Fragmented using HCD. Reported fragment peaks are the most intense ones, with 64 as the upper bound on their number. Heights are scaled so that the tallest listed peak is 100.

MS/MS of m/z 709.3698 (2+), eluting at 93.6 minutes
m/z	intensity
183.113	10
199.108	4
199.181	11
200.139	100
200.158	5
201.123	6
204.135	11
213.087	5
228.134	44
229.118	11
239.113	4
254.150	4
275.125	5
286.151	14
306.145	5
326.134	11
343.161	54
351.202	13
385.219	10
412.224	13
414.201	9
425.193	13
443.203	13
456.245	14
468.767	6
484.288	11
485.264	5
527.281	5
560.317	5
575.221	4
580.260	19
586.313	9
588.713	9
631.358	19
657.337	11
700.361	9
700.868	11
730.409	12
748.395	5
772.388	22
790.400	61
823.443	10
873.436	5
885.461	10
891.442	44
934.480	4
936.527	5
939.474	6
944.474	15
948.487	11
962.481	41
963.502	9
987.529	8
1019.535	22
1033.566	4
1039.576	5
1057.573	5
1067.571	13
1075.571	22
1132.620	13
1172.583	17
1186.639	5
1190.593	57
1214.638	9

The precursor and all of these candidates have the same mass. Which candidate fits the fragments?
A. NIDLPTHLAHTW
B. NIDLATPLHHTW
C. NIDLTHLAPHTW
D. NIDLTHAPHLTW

B, peptide NIDLATPLHHTW.

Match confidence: 99%
Fragment annotation: 199.108: internal TP; 200.139: a(2); 201.123: internal ID-CO; 228.134: b(2); 229.118: internal ID; 239.113: internal HT; 275.125: internal HH; 306.145: y(2); 326.134: b(3)-NH3; 343.161: b(3); 425.193: y(3)-H2O; 443.203: y(3); 456.245: b(4); 485.264: internal PLHH; 527.281: b(5); 580.260: y(4); 586.313: internal PLHHT; 700.361: precursor-H2O++; 700.868: precursor-H2O++ isotope; 772.388: y(6)-H2O; 790.400: y(6); 873.436: y(7)-H2O; 891.442: y(7); 944.474: y(8)-H2O; 962.481: y(8); 1075.571: y(9); 1172.583: y(10)-H2O; 1190.593: y(10)